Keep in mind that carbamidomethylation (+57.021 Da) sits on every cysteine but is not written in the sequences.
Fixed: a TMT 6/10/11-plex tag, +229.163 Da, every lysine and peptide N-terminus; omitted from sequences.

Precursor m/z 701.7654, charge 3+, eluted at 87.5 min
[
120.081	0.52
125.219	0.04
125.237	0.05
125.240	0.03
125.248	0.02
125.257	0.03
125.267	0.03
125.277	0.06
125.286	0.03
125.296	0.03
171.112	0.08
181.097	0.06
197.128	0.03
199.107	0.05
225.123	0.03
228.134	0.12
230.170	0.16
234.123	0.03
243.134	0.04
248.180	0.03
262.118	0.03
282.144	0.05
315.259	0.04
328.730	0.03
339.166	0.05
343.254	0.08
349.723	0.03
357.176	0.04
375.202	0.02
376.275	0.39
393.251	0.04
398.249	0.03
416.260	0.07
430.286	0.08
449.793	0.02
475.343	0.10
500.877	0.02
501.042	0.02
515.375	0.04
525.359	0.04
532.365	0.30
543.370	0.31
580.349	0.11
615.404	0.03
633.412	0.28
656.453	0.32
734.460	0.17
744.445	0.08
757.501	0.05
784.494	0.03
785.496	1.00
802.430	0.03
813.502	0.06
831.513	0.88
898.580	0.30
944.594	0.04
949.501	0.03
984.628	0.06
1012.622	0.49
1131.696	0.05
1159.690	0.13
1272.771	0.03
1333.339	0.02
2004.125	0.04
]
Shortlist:
1. ISLLELNFLPTTGVK: 99%
Formula: C93[13C]8H169N19[15N]2O26
Monoisotopic mass: 2102.2757 Da
Matched intensity: 87%
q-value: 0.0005
Observed mass: 2102.274 Da
Order taken from the database: none
Peak assignments: 120.081 is F immonium | 171.112 is internal PT-CO | 181.097 is internal PT-H2O | 199.107 is internal PT | 225.123 is internal LE-H2O | 228.134 is internal LN | 230.170 is cleaved tag | 234.123 is internal NF-CO | 243.134 is internal LE | 262.118 is internal NF | 315.259 is a1 | 339.166 is internal ELN-H2O | 343.254 is b1 | 357.176 is internal ELN | 375.202 is internal LNF | 376.275 is y1 | 416.260 is y6^2 | 430.286 is b2 | 475.343 is y2 | 515.375 is a3 | 525.359 is b3-H2O | 532.365 is y3 | 543.370 is b3 | 615.404 is y4-H2O | 633.412 is y4 | 656.453 is b4 | 734.460 is y5 | 757.501 is a5 | 785.496 is b5 | 813.502 is y6-H2O | 831.513 is y6 | 898.580 is b6 | 944.594 is y7 | 984.628 is a7 | 1012.622 is b7 | 1131.696 is a8 | 1159.690 is b8 | 1272.771 is b9

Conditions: Sample origin: Gadus morhua. Proteins were cut into peptides with trypsin. The mass spectrometer used was Q Exactive, with HCD as the fragmentation method.